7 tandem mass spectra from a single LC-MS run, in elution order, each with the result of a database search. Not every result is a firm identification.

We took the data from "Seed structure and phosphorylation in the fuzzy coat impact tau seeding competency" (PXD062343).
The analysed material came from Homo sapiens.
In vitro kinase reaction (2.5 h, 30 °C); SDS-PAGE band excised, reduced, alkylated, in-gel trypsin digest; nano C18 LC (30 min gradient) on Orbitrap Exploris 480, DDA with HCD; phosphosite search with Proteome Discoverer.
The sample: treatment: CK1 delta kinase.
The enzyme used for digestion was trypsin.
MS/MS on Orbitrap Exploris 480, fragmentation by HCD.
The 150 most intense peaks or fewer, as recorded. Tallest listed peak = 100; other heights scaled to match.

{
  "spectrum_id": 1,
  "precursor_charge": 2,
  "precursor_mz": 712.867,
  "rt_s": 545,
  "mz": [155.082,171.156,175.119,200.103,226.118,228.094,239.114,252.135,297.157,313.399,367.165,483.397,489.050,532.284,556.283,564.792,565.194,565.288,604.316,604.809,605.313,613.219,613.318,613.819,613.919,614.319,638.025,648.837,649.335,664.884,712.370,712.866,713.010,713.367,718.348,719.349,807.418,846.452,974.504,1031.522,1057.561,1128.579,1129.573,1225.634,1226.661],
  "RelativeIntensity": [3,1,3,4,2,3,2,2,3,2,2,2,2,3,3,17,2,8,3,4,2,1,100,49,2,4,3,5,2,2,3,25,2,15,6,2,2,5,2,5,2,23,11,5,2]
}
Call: GAAPPGQKGQ[+0.9840]ANATR (0.90)
Peak assignments:
m/z 155.082: int. PG
m/z 175.119: y(1)
m/z 200.103: b(3)
m/z 252.135: int. PPG
m/z 297.157: b(4)
m/z 532.284: y(5)
m/z 556.283: y(11)-17^2
m/z 564.792: y(11)^2
m/z 604.316: y(12)-18^2
m/z 604.809: y(12)-17^2
m/z 605.313: y(12)-17^2 M+1
m/z 613.318: y(12)^2
m/z 613.819: y(12)^2 M+1
m/z 614.319: y(12)^2 M+2
m/z 648.837: y(13)^2
m/z 649.335: y(13)^2 M+1
m/z 712.866: prec^2
m/z 713.367: prec^2 M+1
m/z 718.348: y(7)
m/z 719.349: y(7) M+1
m/z 846.452: y(8)
m/z 974.504: y(9)
m/z 1031.522: y(10)
m/z 1128.579: y(11)
m/z 1129.573: y(11) M+1
m/z 1225.634: y(12)

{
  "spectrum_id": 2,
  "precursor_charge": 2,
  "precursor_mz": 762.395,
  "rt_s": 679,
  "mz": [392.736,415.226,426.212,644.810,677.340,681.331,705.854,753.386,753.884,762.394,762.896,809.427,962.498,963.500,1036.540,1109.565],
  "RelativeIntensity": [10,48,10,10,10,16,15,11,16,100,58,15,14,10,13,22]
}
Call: IGSTENLKHQ[+0.9840]PGGGK (0.90)
Peak assignments:
m/z 415.226: y(5)
m/z 677.340: y(13)^2
m/z 681.331: y(7)
m/z 705.854: y(14)^2
m/z 753.386: prec-18^2
m/z 753.884: prec-17^2
m/z 762.394: prec^2
m/z 762.896: prec^2 M+1
m/z 809.427: y(8)
m/z 962.498: b(9)-18
m/z 963.500: b(9)-18 M+1
m/z 1036.540: y(10)
m/z 1109.565: b(10)

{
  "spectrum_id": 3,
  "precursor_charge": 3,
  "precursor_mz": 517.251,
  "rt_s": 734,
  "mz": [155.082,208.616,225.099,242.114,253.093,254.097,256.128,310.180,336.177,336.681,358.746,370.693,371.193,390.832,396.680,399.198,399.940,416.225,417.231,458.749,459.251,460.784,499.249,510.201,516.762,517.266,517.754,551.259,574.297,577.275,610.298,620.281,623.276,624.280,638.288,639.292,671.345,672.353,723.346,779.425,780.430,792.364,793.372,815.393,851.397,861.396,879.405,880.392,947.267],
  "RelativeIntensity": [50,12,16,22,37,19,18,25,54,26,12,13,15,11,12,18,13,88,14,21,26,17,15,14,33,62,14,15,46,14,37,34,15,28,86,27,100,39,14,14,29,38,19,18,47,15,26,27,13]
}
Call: RSGYSSPGSPGTPGSR (0.90)
Peak assignments:
m/z 155.082: int. PG
m/z 208.616: y(4)^2
m/z 242.114: int. SPG
m/z 256.128: int. PGT
m/z 336.177: y(7)^2
m/z 336.681: y(7)^2 M+1
m/z 370.693: y(8)-18^2
m/z 396.680: b(8)^2
m/z 399.198: y(4)-17
m/z 416.225: y(4)
m/z 417.231: y(4) M+1
m/z 551.259: b(5)
m/z 574.297: y(6)
m/z 610.298: a(6)
m/z 620.281: b(6)-18
m/z 638.288: b(6)
m/z 639.292: b(6) M+1
m/z 671.345: y(7)
m/z 672.353: y(7) M+1
m/z 792.364: b(8)
m/z 793.372: b(8) M+1
m/z 815.393: y(9)
m/z 851.397: a(9)
m/z 879.405: b(9)

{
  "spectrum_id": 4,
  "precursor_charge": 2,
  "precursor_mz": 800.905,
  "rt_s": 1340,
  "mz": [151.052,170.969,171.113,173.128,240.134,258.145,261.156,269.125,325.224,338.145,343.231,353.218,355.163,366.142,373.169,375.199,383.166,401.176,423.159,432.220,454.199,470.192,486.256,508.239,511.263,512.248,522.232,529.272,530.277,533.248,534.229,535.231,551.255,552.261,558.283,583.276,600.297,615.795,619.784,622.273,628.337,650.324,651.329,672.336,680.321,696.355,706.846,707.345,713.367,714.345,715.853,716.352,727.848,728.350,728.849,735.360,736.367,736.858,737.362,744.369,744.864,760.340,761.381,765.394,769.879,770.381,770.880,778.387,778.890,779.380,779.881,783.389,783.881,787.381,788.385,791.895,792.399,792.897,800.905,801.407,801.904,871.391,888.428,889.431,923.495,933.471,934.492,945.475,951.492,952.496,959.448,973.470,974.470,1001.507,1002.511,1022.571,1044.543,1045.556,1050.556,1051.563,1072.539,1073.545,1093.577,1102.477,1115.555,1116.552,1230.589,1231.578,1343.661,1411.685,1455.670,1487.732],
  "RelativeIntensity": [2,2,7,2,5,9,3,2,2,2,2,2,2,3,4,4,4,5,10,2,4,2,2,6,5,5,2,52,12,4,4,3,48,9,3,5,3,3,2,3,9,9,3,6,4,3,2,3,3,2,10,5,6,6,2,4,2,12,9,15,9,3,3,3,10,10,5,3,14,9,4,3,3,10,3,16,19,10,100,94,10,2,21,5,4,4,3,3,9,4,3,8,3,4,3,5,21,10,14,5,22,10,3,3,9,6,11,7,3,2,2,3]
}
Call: no confident match

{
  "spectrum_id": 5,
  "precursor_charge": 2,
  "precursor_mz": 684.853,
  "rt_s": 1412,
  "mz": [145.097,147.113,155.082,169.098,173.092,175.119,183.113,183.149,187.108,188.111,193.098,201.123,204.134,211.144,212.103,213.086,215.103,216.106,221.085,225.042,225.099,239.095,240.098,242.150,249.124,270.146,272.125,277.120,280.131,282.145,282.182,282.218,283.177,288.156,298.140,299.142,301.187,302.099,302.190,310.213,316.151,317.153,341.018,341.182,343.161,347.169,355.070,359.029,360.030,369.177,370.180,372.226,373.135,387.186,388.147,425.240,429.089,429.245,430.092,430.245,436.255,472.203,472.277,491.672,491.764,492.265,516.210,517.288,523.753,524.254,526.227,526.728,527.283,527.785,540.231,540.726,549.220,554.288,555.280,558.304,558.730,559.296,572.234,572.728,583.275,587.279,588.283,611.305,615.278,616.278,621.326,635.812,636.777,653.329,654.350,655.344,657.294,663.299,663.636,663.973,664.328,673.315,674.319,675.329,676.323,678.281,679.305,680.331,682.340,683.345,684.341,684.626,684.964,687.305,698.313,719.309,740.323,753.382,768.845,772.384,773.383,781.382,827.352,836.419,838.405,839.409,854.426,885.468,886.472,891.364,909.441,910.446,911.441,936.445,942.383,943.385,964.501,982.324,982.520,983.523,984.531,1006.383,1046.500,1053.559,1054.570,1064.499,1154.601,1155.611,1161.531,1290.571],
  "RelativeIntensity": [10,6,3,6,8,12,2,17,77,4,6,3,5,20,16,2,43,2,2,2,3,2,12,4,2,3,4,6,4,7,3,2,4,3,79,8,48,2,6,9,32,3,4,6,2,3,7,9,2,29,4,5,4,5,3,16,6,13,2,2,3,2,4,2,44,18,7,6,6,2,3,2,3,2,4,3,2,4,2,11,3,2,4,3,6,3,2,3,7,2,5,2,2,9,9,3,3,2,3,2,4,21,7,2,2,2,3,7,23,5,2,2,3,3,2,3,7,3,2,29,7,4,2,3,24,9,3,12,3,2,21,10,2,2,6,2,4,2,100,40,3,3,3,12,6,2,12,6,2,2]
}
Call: DVTAPLVDEGAPGK (0.99)
Peak assignments:
m/z 145.097: int. TA-28
m/z 147.113: y(1)
m/z 155.082: int. PG
m/z 169.098: int. AP
m/z 173.092: int. TA
m/z 183.113: int. VT-18
m/z 183.149: int. PL-28
m/z 187.108: a(2)
m/z 188.111: a(2) M+1
m/z 201.123: int. VT
m/z 204.134: y(2)
m/z 211.144: int. PL
m/z 215.103: b(2)
m/z 216.106: b(2) M+1
m/z 270.146: int. TAP
m/z 282.182: int. APL
m/z 283.177: y(3)-18
m/z 288.156: a(3)
m/z 298.140: b(3)-18
m/z 299.142: b(3)-18 M+1
m/z 301.187: y(3)
m/z 302.099: int. DEG
m/z 302.190: y(3) M+1
m/z 310.213: int. PLV
m/z 316.151: b(3)
m/z 317.153: b(3) M+1
m/z 369.177: b(4)-18
m/z 370.180: b(4)-18 M+1
m/z 372.226: y(4)
m/z 373.135: int. DEGA
m/z 387.186: b(4)
m/z 425.240: int. PLVD
m/z 429.245: y(5)
m/z 430.245: y(5) M+1
m/z 491.764: y(10)^2
m/z 492.265: y(10)^2 M+1
m/z 527.283: y(11)^2
m/z 527.785: y(11)^2 M+1
m/z 611.305: int. PLVDEG
m/z 673.315: y(7)
m/z 674.319: y(7) M+1
m/z 772.384: y(8)
m/z 773.383: y(8) M+1
m/z 885.468: y(9)
m/z 886.472: y(9) M+1
m/z 964.501: y(10)-18
m/z 982.520: y(10)
m/z 983.523: y(10) M+1
m/z 984.531: y(10) M+2
m/z 1053.559: y(11)
m/z 1054.570: y(11) M+1
m/z 1154.601: y(12)
m/z 1155.611: y(12) M+1

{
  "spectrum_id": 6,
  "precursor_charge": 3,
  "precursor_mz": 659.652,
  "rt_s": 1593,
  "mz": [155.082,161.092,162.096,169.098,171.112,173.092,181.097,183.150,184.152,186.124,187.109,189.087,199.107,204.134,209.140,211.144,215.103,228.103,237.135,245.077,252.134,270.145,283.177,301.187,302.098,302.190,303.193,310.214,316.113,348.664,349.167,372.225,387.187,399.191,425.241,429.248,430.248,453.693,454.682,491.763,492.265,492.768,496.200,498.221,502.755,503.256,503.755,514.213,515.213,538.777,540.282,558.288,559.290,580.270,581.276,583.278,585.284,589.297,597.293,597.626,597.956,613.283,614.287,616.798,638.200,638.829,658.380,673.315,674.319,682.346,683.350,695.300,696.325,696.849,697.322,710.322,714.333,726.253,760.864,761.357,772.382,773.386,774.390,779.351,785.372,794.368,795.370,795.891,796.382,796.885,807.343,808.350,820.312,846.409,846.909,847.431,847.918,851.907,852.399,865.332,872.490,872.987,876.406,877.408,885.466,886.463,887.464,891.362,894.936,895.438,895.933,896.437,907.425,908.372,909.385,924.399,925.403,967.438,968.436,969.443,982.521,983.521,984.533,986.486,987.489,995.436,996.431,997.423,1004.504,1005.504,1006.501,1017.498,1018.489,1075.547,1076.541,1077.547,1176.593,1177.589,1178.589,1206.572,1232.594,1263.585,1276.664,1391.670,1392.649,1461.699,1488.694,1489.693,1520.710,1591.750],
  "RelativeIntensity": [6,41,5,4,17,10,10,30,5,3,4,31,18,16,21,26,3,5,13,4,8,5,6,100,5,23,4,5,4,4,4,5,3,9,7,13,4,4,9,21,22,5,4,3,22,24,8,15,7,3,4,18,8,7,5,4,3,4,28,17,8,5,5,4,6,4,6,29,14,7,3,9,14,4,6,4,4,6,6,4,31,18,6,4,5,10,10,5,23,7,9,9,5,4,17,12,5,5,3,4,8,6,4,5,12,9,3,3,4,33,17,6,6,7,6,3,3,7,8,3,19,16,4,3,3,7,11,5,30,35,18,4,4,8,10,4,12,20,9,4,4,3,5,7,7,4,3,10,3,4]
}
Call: no reliable match

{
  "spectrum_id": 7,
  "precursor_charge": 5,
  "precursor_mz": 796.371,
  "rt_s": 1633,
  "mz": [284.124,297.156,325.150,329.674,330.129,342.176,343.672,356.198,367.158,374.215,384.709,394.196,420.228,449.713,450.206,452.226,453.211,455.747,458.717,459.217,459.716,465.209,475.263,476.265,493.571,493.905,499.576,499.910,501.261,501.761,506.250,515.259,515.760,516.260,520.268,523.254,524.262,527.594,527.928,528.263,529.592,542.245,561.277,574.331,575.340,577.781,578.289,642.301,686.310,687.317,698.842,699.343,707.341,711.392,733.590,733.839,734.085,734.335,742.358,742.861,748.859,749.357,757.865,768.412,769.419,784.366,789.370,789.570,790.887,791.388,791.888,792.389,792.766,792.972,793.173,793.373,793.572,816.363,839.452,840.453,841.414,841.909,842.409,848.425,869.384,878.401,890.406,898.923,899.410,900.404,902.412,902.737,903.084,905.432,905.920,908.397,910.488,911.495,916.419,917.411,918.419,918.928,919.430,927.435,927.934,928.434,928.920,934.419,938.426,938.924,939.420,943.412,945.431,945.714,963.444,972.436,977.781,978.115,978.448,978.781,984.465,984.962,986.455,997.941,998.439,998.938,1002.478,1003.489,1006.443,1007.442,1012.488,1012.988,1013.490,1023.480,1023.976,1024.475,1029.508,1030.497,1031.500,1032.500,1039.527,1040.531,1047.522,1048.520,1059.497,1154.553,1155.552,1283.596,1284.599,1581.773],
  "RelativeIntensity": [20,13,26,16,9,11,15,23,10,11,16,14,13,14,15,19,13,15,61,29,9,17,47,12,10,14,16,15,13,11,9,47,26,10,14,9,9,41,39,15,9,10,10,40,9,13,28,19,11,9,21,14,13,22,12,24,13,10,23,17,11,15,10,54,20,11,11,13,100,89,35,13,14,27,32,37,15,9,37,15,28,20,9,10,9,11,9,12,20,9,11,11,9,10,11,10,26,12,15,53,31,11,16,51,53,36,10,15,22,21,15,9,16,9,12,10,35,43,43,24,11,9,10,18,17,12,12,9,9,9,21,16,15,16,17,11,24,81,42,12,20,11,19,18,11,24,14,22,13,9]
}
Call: QAAAQPHTEIPEGTTAEEAGIGDTPSLEDEAAGHVTQAR with a sodium ion in place of a proton (+21.982 Da) (unlocalised) (0.90)
Peak assignments:
m/z 284.124: int. PEG
m/z 297.156: int. AQP
m/z 325.150: b(4)-17
m/z 342.176: b(4)
m/z 343.672: b(7)-18^2
m/z 356.198: y(6)^2
m/z 374.215: y(3)
m/z 384.709: y(7)^2
m/z 394.196: b(8)-18^2
m/z 420.228: y(8)^2
m/z 452.226: b(5)-18
m/z 453.211: b(5)-17
m/z 455.747: y(9)^2
m/z 458.717: b(9)-18^2
m/z 459.217: b(9)-18^2 M+1
m/z 459.716: b(9)-18^2 M+2
m/z 465.209: int. PHTE
m/z 475.263: y(4)
m/z 476.265: y(4) M+1
m/z 515.259: b(10)-18^2
m/z 515.760: b(10)-18^2 M+1
m/z 516.260: b(10)-18^2 M+2
m/z 520.268: y(10)^2
m/z 527.594: y(15)^3
m/z 527.928: y(15)^3 M+1
m/z 528.263: y(15)^3 M+2
m/z 542.245: int. PSLED
m/z 561.277: y(16)^3
m/z 574.331: y(5)
m/z 575.340: y(5) M+1
m/z 577.781: y(11)^2
m/z 578.289: int. PHTEI
m/z 642.301: y(12)^2
m/z 698.842: y(13)^2
m/z 699.343: y(13)^2 M+1
m/z 707.341: b(14)-18^2
m/z 711.392: y(6)
m/z 742.358: y(14)^2
m/z 742.861: y(14)^2 M+1
m/z 757.865: b(15)-18^2
m/z 768.412: y(7)
m/z 769.419: y(7) M+1
m/z 790.887: y(15)^2
m/z 791.388: y(15)^2 M+1
m/z 791.888: y(15)^2 M+2
m/z 792.389: y(15)^2 M+3
m/z 792.766: prec-18^5
m/z 792.972: prec-17^5
m/z 793.173: prec-17^5 M+1
m/z 793.373: prec-17^5 M+2
m/z 793.572: prec-17^5 M+3
m/z 839.452: y(8)
m/z 840.453: y(8) M+1
m/z 841.414: y(16)^2
m/z 841.909: y(16)^2 M+1
m/z 842.409: y(16)^2 M+2
m/z 869.384: b(17)-17^2
m/z 890.406: y(17)-17^2
m/z 898.923: y(17)^2
m/z 902.412: y(27)^3
m/z 910.488: y(9)
m/z 911.495: y(9) M+1
m/z 916.419: b(9)-18
m/z 917.411: b(9)-17
m/z 918.419: b(9)-17 M+1
m/z 919.430: b(9)-17 M+2
m/z 927.435: y(18)^2
m/z 927.934: y(18)^2 M+1
m/z 928.434: y(18)^2 M+2
m/z 945.431: y(28)^3
m/z 977.781: y(29)^3
m/z 978.115: y(29)^3 M+1
m/z 978.448: y(29)^3 M+2
m/z 978.781: y(29)^3 M+3
m/z 997.941: b(20)-17^2
m/z 998.439: b(20)-17^2 M+1
m/z 998.938: b(20)-17^2 M+2
m/z 1006.443: b(20)^2
m/z 1012.488: y(20)^2
m/z 1012.988: y(20)^2 M+1
m/z 1013.490: y(20)^2 M+2
m/z 1029.508: b(10)-18
m/z 1030.497: b(10)-17
m/z 1031.500: b(10)-17 M+1
m/z 1032.500: b(10)-17 M+2
m/z 1039.527: y(10)
m/z 1040.531: y(10) M+1
m/z 1047.522: b(10)
m/z 1048.520: b(10) M+1
m/z 1154.553: y(11)
m/z 1155.552: y(11) M+1
m/z 1283.596: y(12)
m/z 1284.599: y(12) M+1